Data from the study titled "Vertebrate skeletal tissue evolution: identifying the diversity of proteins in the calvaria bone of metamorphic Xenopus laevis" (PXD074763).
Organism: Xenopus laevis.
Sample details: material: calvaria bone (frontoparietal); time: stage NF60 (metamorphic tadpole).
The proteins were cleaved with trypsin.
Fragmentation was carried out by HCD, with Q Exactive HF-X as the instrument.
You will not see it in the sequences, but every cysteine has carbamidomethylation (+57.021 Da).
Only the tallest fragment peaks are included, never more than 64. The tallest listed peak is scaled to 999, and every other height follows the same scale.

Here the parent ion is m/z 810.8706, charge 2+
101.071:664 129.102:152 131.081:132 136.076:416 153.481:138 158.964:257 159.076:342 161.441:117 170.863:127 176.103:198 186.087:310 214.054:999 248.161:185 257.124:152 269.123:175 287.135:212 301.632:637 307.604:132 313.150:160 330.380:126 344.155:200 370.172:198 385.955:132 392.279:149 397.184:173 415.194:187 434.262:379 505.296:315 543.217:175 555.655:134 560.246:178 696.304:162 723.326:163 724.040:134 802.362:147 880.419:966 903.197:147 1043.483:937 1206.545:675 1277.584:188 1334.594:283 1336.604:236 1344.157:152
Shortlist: {"TGQGAYYGSCAASVTK": "firm"}
Chemical formula: C68H105N19O25S; Monoisotopic mass: 1619.7250 Da; Mass error: +1.0 ppm; Intensity explained: 63%; Neutral mass: 1619.727 Da
Assigned peaks:
  248.161 y2
  434.262 y4
  505.296 y5
  880.419 y9
  1043.483 y10
  1206.545 y11
  1277.584 y12
  1334.594 y13
  159.076 b2
  287.135 b3
  344.155 b4
  415.194 b5
  129.102 y1-H2O
  723.326 y14-NH3++
  269.123 b3-H2O
  397.184 b5-H2O
  560.246 b6-H2O
  131.081 a2
  802.362 precursor-NH3++
  186.087 int(GQ)
  257.124 int(QGA)
  101.071 immonium Q
  136.076 immonium Y